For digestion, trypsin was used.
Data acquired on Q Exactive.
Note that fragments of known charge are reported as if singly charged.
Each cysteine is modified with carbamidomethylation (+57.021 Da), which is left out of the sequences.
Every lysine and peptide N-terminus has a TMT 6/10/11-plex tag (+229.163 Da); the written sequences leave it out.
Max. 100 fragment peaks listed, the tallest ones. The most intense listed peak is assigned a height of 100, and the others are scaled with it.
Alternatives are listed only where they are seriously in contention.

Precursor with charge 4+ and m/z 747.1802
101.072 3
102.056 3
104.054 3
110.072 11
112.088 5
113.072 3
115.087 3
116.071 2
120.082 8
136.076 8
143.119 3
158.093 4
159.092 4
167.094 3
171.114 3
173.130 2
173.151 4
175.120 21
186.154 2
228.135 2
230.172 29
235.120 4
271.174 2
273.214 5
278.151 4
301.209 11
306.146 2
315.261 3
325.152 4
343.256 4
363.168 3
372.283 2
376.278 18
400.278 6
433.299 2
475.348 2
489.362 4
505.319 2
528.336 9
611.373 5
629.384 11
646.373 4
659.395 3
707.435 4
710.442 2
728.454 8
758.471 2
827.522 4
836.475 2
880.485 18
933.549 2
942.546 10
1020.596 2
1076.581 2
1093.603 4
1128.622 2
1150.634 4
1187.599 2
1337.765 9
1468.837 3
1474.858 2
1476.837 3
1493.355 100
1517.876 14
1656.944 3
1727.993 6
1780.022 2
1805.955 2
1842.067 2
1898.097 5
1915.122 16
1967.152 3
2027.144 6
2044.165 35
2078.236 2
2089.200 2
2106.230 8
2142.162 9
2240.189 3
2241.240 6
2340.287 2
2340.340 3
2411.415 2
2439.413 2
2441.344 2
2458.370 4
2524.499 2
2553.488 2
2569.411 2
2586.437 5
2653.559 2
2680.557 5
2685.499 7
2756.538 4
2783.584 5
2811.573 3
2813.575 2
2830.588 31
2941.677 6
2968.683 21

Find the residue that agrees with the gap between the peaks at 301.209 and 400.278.
The peaks are 99.069 apart, matching valine (V) with residue mass 99.068.

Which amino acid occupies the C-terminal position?
The residue is arginine (R).

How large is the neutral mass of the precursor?
By the relation M = (m/z − 1.00728) × 4, M is 2984.692 Da.

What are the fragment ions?
175.12 = y1, 646.37 = y5, 880.49 = y7, 1093.60 = y9, 1517.88 = y13, 1915.12 = y17, 2044.17 = y18, 2458.37 = y22, 2586.44 = y23, 2685.50 = y24, 301.21 = b1, 400.28 = b2, 528.34 = b3, 629.38 = b4, 728.45 = b5, 827.52 = b6, 942.55 = b7, 1128.62 = b9, 1468.84 = b12, 1780.02 = b15, 2106.23 = b18, 2340.34 = b20, 2439.41 = b21, 2680.56 = b23, 2811.57 = b24, 158.09 = y1-NH3, 1076.58 = y9-NH3, 1656.94 = y14-NH3, 1727.99 = y15-NH3, 1898.10 = y17-NH3, 2027.14 = y18-NH3, 2142.16 = y19-NH3, 2241.24 = y20-NH3, 2340.29 = y21-NH3, 2441.34 = y22-NH3, 2569.41 = y23-NH3, 611.37 = b4-H2O, 710.44 = b5-H2O, 2089.20 = b18-NH3, 273.21 = a1, 372.28 = a2, 2078.24 = a18, 2411.42 = a21, 2783.58 = a24, 1493.36 = prec(2+), 143.12 = GL-CO internal, 171.11 = GL internal, 228.14 = VQ internal, 235.12 = PH internal, 101.07 = Imm-Q, 102.06 = Imm-E, 104.05 = Imm-M, 110.07 = Imm-H, 112.09 = Imm-R-NH3, 230.17 = whole tag

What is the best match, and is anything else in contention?
AVQTVVDEGLARPTLIGRPHVIQMR (0.99)